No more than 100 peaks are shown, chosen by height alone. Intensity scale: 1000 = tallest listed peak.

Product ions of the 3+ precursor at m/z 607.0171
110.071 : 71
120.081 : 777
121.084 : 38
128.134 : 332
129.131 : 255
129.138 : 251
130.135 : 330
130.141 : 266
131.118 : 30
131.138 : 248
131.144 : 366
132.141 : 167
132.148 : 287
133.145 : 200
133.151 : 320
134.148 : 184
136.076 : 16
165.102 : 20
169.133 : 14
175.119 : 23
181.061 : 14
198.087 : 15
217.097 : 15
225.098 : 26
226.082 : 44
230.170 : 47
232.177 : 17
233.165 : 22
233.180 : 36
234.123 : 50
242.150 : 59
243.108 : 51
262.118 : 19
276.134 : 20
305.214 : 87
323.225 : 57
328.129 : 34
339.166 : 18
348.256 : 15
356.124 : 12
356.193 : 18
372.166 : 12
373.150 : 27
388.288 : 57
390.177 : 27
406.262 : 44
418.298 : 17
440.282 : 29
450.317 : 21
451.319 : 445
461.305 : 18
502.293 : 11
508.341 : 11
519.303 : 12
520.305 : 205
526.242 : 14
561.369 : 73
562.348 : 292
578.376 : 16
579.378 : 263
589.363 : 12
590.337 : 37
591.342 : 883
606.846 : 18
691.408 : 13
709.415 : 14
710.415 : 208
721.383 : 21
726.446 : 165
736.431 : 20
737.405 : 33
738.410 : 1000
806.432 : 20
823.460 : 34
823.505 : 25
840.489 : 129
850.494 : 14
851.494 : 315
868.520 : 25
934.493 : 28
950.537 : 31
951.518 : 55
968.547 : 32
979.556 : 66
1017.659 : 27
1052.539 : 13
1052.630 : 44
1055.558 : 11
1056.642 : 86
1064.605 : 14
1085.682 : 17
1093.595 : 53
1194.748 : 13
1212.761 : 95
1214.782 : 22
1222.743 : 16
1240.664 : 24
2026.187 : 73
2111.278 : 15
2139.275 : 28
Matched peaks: y1+ +K(+304.21) = 451.319, y2+ +Q = 579.378, y3+ +F = 726.446, y4+ +N = 840.489, y5+ +Q = 968.547, b1+ +(+304.21)-T = 406.262, b2+ +N = 520.305, b3+ +A = 591.342, b4+ +F = 738.410, b5+ +L = 851.494, b6+ +Q = 979.556, b7+ +N = 1093.595, b8+ +F = 1240.664, y2-H2O+ = 561.369, y2-NH3+ = 562.348, y3-NH3+ = 709.415, y4-NH3+ = 823.460, y5-NH3+ = 951.518, y6-NH3+ = 1064.605, b2-H2O+ = 502.293, b4-NH3+ = 721.383, a4+ = 710.415, internal NF-CO = 234.123, internal LQ = 242.150, internal QN = 243.108, internal NF = 262.118, internal FQ = 276.134, internal LQN = 356.193, internal QNF = 390.177, imm(F) = 120.081, whole tag = 305.214, reporter ion = 128.134, reporter ion = 129.131, reporter ion = 129.138, reporter ion = 130.135, reporter ion = 130.141, reporter ion = 131.138, reporter ion = 131.144, reporter ion = 132.141, reporter ion = 132.148, reporter ion = 133.145, reporter ion = 133.151, reporter ion = 134.148, imm(F) iso1 = 121.084
Candidate: (+304.21)-TNAFLQNFQK(+304.21), probability 0.99
Mods: a TMTpro tag on the N-terminus and a TMTpro tag on K10; Share of listed intensity explained: 85%; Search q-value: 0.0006; Precursor neutral mass: 1818.029 Da; Residues whose order the peaks leave open: none

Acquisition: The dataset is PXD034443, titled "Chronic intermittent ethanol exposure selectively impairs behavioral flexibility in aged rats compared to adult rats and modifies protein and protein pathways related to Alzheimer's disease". Sample origin: Rattus norvegicus. The protein sample was treated with trypsin for digestion. The instrument used was Q Exactive HF.